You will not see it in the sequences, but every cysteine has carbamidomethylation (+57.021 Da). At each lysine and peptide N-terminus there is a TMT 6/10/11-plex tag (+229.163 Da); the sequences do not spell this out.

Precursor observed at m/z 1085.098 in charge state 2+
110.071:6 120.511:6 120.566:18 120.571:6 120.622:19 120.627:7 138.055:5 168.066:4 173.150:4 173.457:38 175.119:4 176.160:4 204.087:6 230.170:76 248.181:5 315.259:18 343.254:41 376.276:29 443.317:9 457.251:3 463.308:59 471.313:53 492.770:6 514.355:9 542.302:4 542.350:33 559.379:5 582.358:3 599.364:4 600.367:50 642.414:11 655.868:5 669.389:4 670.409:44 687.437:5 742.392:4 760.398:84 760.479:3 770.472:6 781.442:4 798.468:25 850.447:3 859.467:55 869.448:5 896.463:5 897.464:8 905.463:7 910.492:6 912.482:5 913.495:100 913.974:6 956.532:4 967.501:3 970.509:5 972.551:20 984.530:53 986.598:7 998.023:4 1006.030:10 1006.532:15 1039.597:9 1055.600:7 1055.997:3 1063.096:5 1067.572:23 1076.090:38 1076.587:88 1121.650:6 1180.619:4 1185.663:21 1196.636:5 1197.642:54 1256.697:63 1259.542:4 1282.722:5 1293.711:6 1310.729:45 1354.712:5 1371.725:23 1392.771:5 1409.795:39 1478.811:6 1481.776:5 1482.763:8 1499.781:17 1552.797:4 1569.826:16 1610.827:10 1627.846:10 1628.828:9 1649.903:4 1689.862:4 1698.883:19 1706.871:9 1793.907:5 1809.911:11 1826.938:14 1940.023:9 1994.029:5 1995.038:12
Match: LQAQQDAVNIVCHSK (99%)
Modifications: only the fixed ones | Matched intensity: 80% | From protein: 26S proteasome non-ATPase regulatory subunit 4 (PSMD4, P55036) | Location: 26-40 | Species: Homo sapiens | Precursor neutral mass: 2168.181 Da | Stretches of unproven order: V8-N9
Fragment matches: {"imm. H": 110.07, "tag ion": 230.17, "a1": 315.26, "b1": 343.25, "y1": 376.28, "a2": 443.32, "y2": 463.31, "b2": 471.31, "a3": 514.36, "b3": 542.35, "y3-H2O": 582.36, "y3": 600.37, "a4": 642.41, "b4": 670.41, "y4-H2O": 742.39, "y4": 760.40, "a5": 770.47, "b5-NH3": 781.44, "b5": 798.47, "y5": 859.47, "b6-NH3": 896.46, "b14++": 897.46, "y14-NH3++": 905.46, "b6": 913.50, "y14++": 913.97, "a7": 956.53, "b7-NH3": 967.50, "y6": 972.55, "b7": 984.53, "precursor-H2O++": 1076.09, "precursor-NH3++": 1076.59, "b9-NH3": 1180.62, "y8": 1185.66, "b9": 1197.64, "y9": 1256.70, "b10-NH3": 1293.71, "b10": 1310.73, "y10": 1371.73, "b11-NH3": 1392.77, "b11": 1409.80, "y11-H2O": 1481.78, "y11-NH3": 1482.76, "y11": 1499.78, "b12-NH3": 1552.80, "b12": 1569.83, "y12-NH3": 1610.83, "y12": 1627.85, "b13-NH3": 1689.86, "y13": 1698.88, "b13": 1706.87, "b14": 1793.91, "y14-NH3": 1809.91, "y14": 1826.94}

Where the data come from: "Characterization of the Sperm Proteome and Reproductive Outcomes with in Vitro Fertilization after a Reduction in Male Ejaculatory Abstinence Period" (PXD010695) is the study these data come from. The sample was prepared from Homo sapiens. Conditions of this sample: material: sperm from semen; clinical group: normal. Digestion protease: trypsin. The mass spectrometer used was Orbitrap Fusion, with HCD as the fragmentation method.